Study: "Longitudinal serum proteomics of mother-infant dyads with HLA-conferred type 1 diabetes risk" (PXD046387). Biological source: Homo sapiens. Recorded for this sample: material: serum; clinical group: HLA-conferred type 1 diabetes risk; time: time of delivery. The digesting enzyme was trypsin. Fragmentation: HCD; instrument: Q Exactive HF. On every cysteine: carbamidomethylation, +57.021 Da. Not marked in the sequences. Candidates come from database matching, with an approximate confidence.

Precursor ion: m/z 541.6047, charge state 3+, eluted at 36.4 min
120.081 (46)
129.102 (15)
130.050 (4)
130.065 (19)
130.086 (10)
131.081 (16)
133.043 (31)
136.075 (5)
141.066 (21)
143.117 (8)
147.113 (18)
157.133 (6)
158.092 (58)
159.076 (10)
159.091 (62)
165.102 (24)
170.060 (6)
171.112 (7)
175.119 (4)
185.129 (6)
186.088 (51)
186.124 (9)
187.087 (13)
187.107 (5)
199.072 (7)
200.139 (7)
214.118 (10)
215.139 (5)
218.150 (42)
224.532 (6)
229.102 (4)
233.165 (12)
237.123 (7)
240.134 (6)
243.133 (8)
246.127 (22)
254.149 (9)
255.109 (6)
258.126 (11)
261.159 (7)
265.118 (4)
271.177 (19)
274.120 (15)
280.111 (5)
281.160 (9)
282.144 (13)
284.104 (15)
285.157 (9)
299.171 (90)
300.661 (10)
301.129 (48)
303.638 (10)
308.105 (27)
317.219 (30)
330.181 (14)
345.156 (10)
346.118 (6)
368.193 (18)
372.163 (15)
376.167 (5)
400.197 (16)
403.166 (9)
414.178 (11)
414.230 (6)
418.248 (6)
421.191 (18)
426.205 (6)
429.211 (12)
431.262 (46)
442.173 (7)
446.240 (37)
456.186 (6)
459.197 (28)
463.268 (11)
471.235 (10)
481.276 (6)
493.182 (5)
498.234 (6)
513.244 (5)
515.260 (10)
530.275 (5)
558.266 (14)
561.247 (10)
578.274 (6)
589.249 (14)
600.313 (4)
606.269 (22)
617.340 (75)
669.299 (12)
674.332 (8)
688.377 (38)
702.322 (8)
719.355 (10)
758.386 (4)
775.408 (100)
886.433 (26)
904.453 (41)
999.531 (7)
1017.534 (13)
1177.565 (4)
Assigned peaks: y1 +K = 147.113 | y2 +A = 218.150 | y3 +V = 317.219 | y4 +N = 431.262 | y5 +W = 617.340 | y6 +A = 688.377 | y7 +S = 775.408 | y8 +E = 904.453 | y9 +L = 1017.534 | y10 +C = 1177.565 | b2 +NA = 186.088 | b3 +L = 299.171 | b4 +F = 446.240 | b5 +C = 606.269 | b6 +L = 719.355 | y1-H2O = 129.102 | y1-NH3 = 130.086 | y2-H2O = 200.139 | y5-NH3 = 600.313 | y5-NH3²⁺ = 300.661 | y7-NH3 = 758.386 | y9-H2O = 999.531 | b3-H2O = 281.160 | b3-NH3 = 282.144 | b4-NH3 = 429.211 | b5-NH3 = 589.249 | b6-NH3 = 702.322 | a2 = 158.092 | a3 = 271.177 | a4 = 418.248 | a5 = 578.274 | SA-CO internal = 131.081 | SA-H2O internal = 141.066 | VA-CO internal = 143.117 | AL-CO internal = 157.133 | SA internal = 159.076 | VA internal = 171.112 | AL internal = 185.129 | NV-CO internal = 186.124 | NV internal = 214.118 | LE-CO internal = 215.139 | LF-CO internal = 233.165 | LE internal = 243.133 | CL-CO internal = 246.127 | AW internal = 258.126 | LF internal = 261.159 | CL internal = 274.120 | FC-CO internal = 280.111 | NVA internal = 285.157 | WN internal = 301.129 | FC internal = 308.105 | SAW internal = 345.156 | WNV internal = 400.197 | CLE internal = 403.166 | LFC internal = 421.191 | SAWN internal = 459.197 | AWNV internal = 471.235 | imm. F = 120.081 | imm. C(cam) = 133.043 | imm. W = 159.091
Sequence: NALFCLESAWNVAK
P(correct): 99%
Next best: nothing close
Mods: only the fixed ones
Chemical formula: C73H111N19O21S
Monoisotopic mass: 1621.7923 Da
Precursor error: +0.0 ppm
Share of listed intensity explained: 78%
Backbone bonds with an ion: 12 of 13
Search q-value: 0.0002
Protein: Pregnancy zone protein (PZP, P20742)
Taxon: Homo sapiens
Measured neutral mass: 1621.792 Da